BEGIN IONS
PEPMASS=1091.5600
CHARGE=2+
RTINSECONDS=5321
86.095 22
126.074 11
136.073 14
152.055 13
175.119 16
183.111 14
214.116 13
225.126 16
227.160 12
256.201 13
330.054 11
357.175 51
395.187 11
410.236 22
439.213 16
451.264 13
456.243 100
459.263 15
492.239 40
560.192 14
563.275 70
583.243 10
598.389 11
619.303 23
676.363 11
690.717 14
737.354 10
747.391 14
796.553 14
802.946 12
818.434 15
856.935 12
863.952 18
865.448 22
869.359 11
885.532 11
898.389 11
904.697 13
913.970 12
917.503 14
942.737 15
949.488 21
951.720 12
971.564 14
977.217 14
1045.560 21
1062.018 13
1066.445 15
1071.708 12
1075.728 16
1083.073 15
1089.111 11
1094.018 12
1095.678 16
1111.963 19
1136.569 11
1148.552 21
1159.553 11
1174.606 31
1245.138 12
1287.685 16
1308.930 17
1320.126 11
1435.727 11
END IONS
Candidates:
- ELNVPDNLIEQVAAIAESTR (confidence 90%)
Monoisotopic mass: 2181.1277 Da; Mass error: -10.2 ppm; Source protein: Group 1 truncated hemoglobin (MEALZ_1157, G4SUM0); Protein's organism: Methylotuvimicrobium alcaliphilum; Neutral mass: 2181.105 Da
Peak annotations:
- b4, 456.243
- y5, 563.275
- b3, 357.175
- y4, 492.239
- y11, 1174.606
- immonium L/I, 86.095
- y10, 1045.560
- y16++, 863.952
- b2-H2O, 225.126
- b4-NH3, 439.213
- y1, 175.119
- y12, 1287.685
- y8, 818.434
- y7, 747.391
- y9, 917.503
- NV internal, 214.116
- y6, 676.363
- b13, 1435.727

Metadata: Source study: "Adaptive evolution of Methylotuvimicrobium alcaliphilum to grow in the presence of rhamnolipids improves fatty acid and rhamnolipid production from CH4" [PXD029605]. The sample is from Methylotuvimicrobium alcaliphilum 20Z. Sample conditions: material: cells; medium: Pi medium with methane. The digest was prepared with trypsin. Instrument used: 6550 iFunnel Q-TOF LC/MS.